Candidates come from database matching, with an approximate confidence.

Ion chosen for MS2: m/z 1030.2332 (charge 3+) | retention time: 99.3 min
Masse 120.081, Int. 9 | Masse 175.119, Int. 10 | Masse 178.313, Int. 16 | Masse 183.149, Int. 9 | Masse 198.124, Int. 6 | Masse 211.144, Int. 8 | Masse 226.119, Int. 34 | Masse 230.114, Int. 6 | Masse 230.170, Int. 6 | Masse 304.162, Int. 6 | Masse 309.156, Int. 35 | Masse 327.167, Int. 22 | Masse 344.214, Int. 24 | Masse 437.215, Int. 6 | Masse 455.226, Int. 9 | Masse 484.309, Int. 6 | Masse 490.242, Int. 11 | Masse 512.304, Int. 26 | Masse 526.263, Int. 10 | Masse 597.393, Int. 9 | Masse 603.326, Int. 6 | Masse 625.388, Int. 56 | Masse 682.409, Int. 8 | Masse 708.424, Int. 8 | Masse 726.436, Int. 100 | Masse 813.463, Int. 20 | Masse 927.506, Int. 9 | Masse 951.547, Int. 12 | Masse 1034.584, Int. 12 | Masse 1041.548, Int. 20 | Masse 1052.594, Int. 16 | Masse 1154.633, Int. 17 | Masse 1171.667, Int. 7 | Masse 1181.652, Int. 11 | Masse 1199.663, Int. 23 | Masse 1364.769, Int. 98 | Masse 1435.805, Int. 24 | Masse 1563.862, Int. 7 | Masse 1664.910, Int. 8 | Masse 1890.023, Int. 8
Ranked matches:
#1 [TMT6plex]-NPAITPQTFPQTQAPIINNPLLWER, probability 99%
Modified residues: a TMT 6/10/11-plex tag on the N-terminus; Theoretical neutral mass: 3087.6708 Da; Precursor error: +2.2 ppm; Share of listed intensity explained: 96%; Residues whose order the peaks leave open: P2-A3, P6-Q7, P10-Q11, P15-I16, P20-L21
Peak annotations: 120.081 is F immonium | 175.119 is y1 | 183.149 is internal PI-CO | 198.124 is internal PQ-CO | 211.144 is internal PI | 226.119 is internal PQ | 230.114 is internal QT | 230.170 is tag ion | 304.162 is y2 | 309.156 is internal TPQ-H2O | 327.167 is internal TPQ | 344.214 is b1 | 455.226 is internal PQTQ | 484.309 is a3 | 490.242 is y3 | 512.304 is b3 | 526.263 is internal PQTQA | 597.393 is a4 | 603.326 is y4 | 625.388 is b4 | 708.424 is b5-H2O | 726.436 is b5 | 813.463 is y6 | 927.506 is y7 | 951.547 is b7 | 1034.584 is b8-H2O | 1041.548 is y8 | 1052.594 is b8 | 1154.633 is y9 | 1171.667 is a9 | 1181.652 is b9-H2O | 1199.663 is b9 | 1364.769 is y11 | 1435.805 is y12 | 1563.862 is y13 | 1664.910 is y14 | 1890.023 is y16

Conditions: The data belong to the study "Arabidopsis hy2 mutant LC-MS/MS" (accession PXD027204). Organism(s): Arabidopsis thaliana. The sample: strain: Col-4; material: seedlings; genotype: wild type; medium: half-strength Murashige and Skoog, 1% sucrose, agar; fraction: 5. Peptides were produced with trypsin as the protease. Acquisition: HCD on Orbitrap Fusion Lumos.